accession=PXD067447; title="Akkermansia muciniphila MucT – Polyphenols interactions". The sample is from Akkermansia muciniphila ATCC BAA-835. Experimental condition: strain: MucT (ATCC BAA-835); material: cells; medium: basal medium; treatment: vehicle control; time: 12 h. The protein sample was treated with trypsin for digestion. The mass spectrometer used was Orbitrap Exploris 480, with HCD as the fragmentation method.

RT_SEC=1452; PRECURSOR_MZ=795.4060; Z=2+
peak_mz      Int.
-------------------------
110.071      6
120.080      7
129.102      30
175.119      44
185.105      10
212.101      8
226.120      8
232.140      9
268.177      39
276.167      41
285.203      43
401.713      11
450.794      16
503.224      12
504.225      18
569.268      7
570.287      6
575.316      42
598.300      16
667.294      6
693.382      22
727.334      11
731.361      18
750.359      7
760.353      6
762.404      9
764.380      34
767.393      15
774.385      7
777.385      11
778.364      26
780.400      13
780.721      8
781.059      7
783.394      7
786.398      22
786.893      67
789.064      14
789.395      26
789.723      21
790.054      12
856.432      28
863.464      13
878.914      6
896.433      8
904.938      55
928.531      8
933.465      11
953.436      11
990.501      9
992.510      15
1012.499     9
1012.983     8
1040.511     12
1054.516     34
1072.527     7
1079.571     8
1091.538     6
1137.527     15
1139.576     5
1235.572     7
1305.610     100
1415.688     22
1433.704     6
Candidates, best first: {"KRPAPSPEEFFER": "high"}
Modified residues: none
Calculated mass: 1588.7998 Da
Bonds covered: 8 of 12
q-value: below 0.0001
Taxon: Akkermansia muciniphila
Residues the ladder does not order: P3-A4, P5-S6, P7-E8, F11-E12
Assignments:
175.119,y1
598.300,y4
727.334,y5
953.436,y7
1137.527,y9
569.268,y9++
1305.610,y11
731.361,y12++
285.203,b2
863.464,b8
992.510,b9
1139.576,b10
570.287,b10++
1415.688,b12
268.177,b2-NH3
786.398,p-H2O++
786.893,p-NH3++
120.080,imm F